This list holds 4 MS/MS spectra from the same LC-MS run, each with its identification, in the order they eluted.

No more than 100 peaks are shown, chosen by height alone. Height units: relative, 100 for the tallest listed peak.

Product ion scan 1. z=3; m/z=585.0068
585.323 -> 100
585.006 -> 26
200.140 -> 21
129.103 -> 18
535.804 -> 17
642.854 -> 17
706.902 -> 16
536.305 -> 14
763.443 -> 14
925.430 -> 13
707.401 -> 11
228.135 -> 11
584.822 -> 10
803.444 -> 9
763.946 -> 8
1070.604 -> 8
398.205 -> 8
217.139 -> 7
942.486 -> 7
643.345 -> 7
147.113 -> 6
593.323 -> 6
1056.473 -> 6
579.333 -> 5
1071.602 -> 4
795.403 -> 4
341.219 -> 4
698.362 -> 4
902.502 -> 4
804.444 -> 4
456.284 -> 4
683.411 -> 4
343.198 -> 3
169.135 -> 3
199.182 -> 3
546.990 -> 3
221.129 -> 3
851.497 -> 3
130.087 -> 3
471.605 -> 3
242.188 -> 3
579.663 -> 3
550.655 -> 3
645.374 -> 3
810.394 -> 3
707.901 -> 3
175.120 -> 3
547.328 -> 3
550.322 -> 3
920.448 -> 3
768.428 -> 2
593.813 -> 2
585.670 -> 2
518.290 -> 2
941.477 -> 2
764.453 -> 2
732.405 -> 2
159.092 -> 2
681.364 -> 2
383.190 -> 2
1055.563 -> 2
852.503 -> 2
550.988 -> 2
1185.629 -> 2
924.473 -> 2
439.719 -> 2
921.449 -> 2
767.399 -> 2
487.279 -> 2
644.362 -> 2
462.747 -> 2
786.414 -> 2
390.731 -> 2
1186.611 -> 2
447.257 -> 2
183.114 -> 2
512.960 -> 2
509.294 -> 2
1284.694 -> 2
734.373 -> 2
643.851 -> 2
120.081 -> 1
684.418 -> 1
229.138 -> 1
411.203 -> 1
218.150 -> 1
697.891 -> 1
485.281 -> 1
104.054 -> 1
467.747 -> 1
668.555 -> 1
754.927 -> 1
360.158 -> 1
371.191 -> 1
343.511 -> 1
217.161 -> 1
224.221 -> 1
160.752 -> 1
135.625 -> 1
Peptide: NLLKVDPAVAERQTAK, confident
Elemental formula: C76H133N23O24; Matched intensity: 55%; Protein: methylmalonyl-CoA mutase (SAMN02745219_00420, A0A1M6BJS7); Observed mass: 1751.999 Da; Residues whose order the peaks leave open: E11-R12, Q13-T14
Fragment matches: 147.113 y1 +K | 218.150 y2 +A | 447.257 y4 +QT | 732.405 y6 +ER | 803.444 y7 +A | 902.502 y8 +V | 487.279 y9^2 +A | 1070.604 y10 +P | 535.804 y10^2 | 1185.629 y11 +D | 593.323 y11^2 | 1284.694 y12 +V | 642.854 y12^2 | 706.902 y13^2 +K | 471.605 y13^3 | 763.443 y14^2 +L | 509.294 y14^3 | 546.990 y15^3 +L | 228.135 b2 +NL | 341.219 b3 +L | 683.411 b6 +KVD | 390.731 b7^2 +P | 851.497 b8 +A | 768.428 b14^2 | 129.103 y1-H2O | 130.087 y1-NH3 | 786.414 y7-NH3 | 697.891 y13-H2O^2 | 754.927 y14-NH3^2 | 645.374 b12-NH3^2 | 200.140 a2 | 579.333 prec-NH3^3 | 585.006 prec^3 | 242.188 int. LK | 343.198 int. KVD | 371.191 int. AVAE | 456.284 int. LKVD | 229.138 b2 13C | 536.305 y10^2 13C | 547.328 y15^3 13C | 579.663 prec-NH3^3 13C | 684.418 b6 13C | 707.401 y13^2 13C | 707.901 y13^2 13C2 | 763.946 y14^2 13C | 764.453 y14^2 13C2 | 804.444 y7 13C | 852.503 b8 13C | 1071.602 y10 13C

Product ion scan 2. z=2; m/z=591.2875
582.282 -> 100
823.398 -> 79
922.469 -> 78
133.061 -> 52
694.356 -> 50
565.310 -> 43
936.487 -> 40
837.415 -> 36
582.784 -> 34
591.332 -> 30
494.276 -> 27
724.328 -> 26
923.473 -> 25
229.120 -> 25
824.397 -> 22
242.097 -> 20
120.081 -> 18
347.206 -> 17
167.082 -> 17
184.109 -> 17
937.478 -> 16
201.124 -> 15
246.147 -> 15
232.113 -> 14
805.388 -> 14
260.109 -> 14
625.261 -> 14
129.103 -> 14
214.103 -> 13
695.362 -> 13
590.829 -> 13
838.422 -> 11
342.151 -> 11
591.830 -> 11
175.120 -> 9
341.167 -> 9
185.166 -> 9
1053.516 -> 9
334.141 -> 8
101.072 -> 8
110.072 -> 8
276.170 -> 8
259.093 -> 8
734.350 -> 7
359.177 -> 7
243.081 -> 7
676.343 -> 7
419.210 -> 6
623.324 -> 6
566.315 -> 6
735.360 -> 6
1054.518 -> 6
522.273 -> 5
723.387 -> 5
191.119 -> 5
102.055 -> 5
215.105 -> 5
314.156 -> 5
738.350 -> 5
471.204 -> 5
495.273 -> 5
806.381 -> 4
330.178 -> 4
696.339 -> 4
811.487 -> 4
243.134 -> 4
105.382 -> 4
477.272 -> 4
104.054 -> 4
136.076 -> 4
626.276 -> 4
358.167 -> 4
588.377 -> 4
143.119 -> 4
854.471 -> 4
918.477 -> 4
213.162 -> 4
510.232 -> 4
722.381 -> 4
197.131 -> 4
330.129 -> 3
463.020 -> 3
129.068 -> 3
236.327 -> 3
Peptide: QMVEEAFATR, confident
Elemental formula: C50H80N14O17S; Matched intensity: 59%; Protein: Pyruvoyl-dependent arginine decarboxylase AaxB (SAMN02745219_00031, A0A1M6A6R4); Observed mass: 1180.560 Da; Residues whose order the peaks leave open: none
Fragment matches: 175.120 y1 +R | 276.170 y2 +T | 347.206 y3 +A | 494.276 y4 +F | 565.310 y5 +A | 694.356 y6 +E | 823.398 y7 +E | 922.469 y8 +V | 1053.516 y9 +M | 260.109 b2 +QM | 359.177 b3 +V | 330.178 y3-NH3 | 676.343 y6-H2O | 805.388 y7-H2O | 806.381 y7-NH3 | 242.097 b2-H2O | 243.081 b2-NH3 | 341.167 b3-H2O | 342.151 b3-NH3 | 101.072 a1 | 232.113 a2 | 582.282 prec-H2O^2 | 201.124 int. VE-CO | 229.120 int. VE | 259.093 int. EE | 102.055 imm. E | 104.054 imm. M | 120.081 imm. F | 566.315 y5 13C | 582.784 prec-H2O^2 13C | 695.362 y6 13C | 824.397 y7 13C | 923.473 y8 13C | 1054.518 y9 13C

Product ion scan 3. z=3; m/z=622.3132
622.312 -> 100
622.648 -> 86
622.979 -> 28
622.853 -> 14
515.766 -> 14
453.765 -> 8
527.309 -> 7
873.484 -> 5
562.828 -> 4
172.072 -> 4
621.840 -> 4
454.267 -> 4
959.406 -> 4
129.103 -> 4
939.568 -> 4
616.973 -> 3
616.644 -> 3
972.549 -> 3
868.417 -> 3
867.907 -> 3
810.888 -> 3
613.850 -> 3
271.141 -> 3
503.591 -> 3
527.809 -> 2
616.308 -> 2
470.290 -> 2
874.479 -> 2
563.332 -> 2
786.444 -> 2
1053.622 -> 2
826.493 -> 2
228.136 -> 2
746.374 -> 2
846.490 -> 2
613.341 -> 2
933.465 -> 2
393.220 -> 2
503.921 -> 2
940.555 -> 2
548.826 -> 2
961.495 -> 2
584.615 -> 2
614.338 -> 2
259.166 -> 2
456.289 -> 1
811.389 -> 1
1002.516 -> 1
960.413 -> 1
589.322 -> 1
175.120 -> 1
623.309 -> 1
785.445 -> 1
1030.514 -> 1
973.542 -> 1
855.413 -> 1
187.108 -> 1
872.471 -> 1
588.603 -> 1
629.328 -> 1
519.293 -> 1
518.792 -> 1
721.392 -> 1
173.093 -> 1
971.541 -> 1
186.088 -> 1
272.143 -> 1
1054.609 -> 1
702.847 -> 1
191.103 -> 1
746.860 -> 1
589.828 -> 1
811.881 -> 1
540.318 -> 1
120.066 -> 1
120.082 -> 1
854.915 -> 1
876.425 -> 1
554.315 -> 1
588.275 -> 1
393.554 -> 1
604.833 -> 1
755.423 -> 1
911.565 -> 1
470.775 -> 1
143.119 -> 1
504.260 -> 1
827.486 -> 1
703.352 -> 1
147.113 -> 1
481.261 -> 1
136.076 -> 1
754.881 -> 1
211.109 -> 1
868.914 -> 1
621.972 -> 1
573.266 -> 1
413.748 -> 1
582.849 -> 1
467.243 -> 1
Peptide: LNESEDRDFIERVSR, confident
Elemental formula: C77H125N25O29; Matched intensity: 66%; Protein: Heterodisulfide reductase subunit C (SAMN02745219_00922, A0A1M6DI86); Observed mass: 1863.918 Da; Residues whose order the peaks leave open: S4-E5, R7-D8, F9-E11, R12-S14
Fragment matches: 175.120 y1 +R | 259.166 y4^2 +RVS | 453.765 y7^2 +FIE | 589.322 y9^2 +RD | 754.881 y12^2 +SED | 503.591 y12^3 | 876.425 y14^2 +NE | 584.615 y14^3 | 228.136 b2 +LN | 573.266 b5 +ESE | 959.406 b8 +DRD | 629.328 y5-NH3 | 702.847 y11-NH3^2 | 746.374 y12-NH3^2 | 810.888 y13-NH3^2 | 867.907 y14-NH3^2 | 211.109 b2-NH3 | 616.308 prec-H2O^3 | 616.644 prec-NH3^3 | 622.312 prec^3 | 120.082 imm. F | 454.267 y7^2 13C | 503.921 y12^3 13C | 504.260 y12^3 13C2 | 589.828 y9^2 13C | 616.973 prec-NH3^3 13C | 622.648 prec^3 13C | 622.979 prec^3 13C2 | 623.309 prec^3 13C3 | 703.352 y11-NH3^2 13C | 811.389 y13-NH3^2 13C | 960.413 b8 13C

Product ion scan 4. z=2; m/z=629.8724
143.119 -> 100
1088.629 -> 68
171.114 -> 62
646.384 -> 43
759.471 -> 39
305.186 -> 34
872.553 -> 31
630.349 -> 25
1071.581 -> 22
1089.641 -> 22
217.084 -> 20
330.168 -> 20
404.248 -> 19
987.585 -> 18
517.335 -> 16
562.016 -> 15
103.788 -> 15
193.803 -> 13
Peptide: AVTDLIELVTGK, confident
Elemental formula: C56H99N13O19; Matched intensity: 84%; Observed mass: 1257.730 Da; Residues whose order the peaks leave open: A1-V2, T10-K12
Fragment matches: 305.186 y3 +TGK | 404.248 y4 +V | 517.335 y5 +L | 646.384 y6 +E | 759.471 y7 +I | 872.553 y8 +L | 987.585 y9 +D | 1088.629 y10 +T | 171.114 b2 +AV | 143.119 a2 | 217.084 int. TD | 330.168 int. TDL | 1089.641 y10 13C

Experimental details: Species: Desulfofundulus sp. TPOSR. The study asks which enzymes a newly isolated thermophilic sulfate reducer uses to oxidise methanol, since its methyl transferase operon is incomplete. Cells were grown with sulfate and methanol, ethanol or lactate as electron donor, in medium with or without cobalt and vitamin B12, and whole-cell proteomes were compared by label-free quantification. Sample conditions: strain: TPOSR (DSM 110707); genome: GCF_011393055.1; material: cells; treatment: methanol (20 mM) as electron donor; time: mid-exponential phase. The digestion used trypsin. Instrument: Orbitrap Exploris 480, HCD.